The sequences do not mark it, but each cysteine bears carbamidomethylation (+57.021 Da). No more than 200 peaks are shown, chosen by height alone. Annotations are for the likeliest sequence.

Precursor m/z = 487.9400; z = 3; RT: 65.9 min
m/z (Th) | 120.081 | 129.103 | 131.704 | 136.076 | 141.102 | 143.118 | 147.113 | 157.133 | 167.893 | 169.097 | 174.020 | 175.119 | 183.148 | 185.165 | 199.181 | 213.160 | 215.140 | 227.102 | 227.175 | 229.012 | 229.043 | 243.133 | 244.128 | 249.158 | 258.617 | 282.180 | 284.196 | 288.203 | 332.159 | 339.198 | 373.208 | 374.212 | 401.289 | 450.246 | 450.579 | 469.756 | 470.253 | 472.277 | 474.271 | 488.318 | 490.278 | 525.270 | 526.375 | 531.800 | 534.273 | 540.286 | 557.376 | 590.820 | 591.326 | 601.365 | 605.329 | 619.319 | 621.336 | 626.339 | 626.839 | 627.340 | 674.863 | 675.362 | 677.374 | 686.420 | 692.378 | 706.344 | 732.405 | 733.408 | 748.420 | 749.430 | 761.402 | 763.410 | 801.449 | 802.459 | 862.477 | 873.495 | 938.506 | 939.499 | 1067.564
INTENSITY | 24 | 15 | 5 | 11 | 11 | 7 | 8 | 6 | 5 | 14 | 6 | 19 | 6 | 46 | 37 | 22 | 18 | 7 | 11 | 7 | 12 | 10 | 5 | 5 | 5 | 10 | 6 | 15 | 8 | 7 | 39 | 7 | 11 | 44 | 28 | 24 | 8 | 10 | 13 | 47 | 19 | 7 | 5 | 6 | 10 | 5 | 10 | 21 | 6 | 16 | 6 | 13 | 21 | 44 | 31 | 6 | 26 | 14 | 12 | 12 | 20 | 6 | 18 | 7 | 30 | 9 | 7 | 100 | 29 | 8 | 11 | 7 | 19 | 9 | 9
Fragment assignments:
ion	m/z
y1 +R	175.119
y2 +L	288.203
y3 +L	401.289
y5 +GV	557.376
y6 +E	686.420
y7 +D	801.449
y8 +H	938.506
y8++	469.756
y9++ +E	534.273
y10++ +L	590.820
y11++ +A	626.339
y12++ +P	674.863
y12+++	450.246
b3 +LPA	282.180
y9-H2O++	525.270
a2	183.148
y12+++ M+1	450.579
y10++ M+1	591.326
y11++ M+1	626.839
y11++ M+2	627.340
y12++ M+1	675.362
y7 M+1	802.459
Possible sequences: {"LPALEHDEGVLLR": "99%"}
Modifications: none; Mass error: -0.4 ppm; Cleavages seen: 11 of 12; Protein: Dedicator of cytokinesis protein 3 (DOCK3, Q8IZD9); Location: 1982-1994; Order not shown by the fragments: G9-V10
Looks chimeric with: LVAAFGELR (2+), giving b2 213.160, b3 284.196, y4 474.271, y5 621.336, y7 763.410, y8 862.477

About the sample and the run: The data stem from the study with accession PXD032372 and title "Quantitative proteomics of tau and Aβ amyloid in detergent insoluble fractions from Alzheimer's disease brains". Sample species: Homo sapiens. Experimental condition: material: frontal cortex; clinical group: Alzheimer's disease. The proteins had been digested by trypsin. Fragmentation was carried out by HCD, with Orbitrap Eclipse as the instrument.